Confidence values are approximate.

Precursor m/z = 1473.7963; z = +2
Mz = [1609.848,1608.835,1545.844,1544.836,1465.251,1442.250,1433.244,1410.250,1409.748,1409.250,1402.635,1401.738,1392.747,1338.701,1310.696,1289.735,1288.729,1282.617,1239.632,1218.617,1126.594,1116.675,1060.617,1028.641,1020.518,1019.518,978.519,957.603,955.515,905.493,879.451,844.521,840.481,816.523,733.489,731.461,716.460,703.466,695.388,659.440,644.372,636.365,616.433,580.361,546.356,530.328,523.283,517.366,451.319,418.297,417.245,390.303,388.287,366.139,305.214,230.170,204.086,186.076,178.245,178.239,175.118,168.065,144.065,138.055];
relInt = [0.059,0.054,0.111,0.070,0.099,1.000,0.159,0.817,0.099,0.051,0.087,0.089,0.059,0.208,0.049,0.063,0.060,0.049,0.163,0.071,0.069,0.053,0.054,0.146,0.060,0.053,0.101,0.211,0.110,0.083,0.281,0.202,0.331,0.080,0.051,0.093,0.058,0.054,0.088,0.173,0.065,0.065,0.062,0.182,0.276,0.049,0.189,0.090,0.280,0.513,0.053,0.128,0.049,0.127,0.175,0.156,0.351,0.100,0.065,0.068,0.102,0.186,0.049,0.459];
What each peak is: 418.297 [b1], 840.481 [y4], 451.319 [y1], 580.361 [y2], 305.214 [cleaved tag], 390.303 [a1], 731.461 [b4], 517.366 [b2], 1289.735 [b9 M+1], 616.433 [b3], 1288.729 [b9], 1060.617 [b7], 703.466 [a4]
Putative peptide: [TMTpro]-LVVDLTDIDPDVAYSSVPYEK[TMTpro]
Reliability: 90%
Modified residues: a TMTpro tag on the N-terminus and a TMTpro tag on K21
Elemental formula: C122[13C]14H214N24[15N]4O43
Theoretical neutral mass: 2945.5771 Da
Precursor mass error: +0.3 ppm
Matched intensity: 22%
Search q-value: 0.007
Source protein: Leukotriene A-4 hydrolase (LTA4H, P09960)
Position in protein: 366-386
Protein's organism: Homo sapiens
Order not shown by the fragments: L5-D7, I8-D9, P10-V17, P18-Y19

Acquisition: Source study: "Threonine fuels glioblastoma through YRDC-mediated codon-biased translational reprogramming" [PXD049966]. The sample was prepared from Homo sapiens. The sample: strain: GSC456; material: glioblastoma stem cells; health: glioblastoma; fraction: 04. Protease for the digest: trypsin. Spectra were recorded on Orbitrap Fusion Lumos using HCD fragmentation.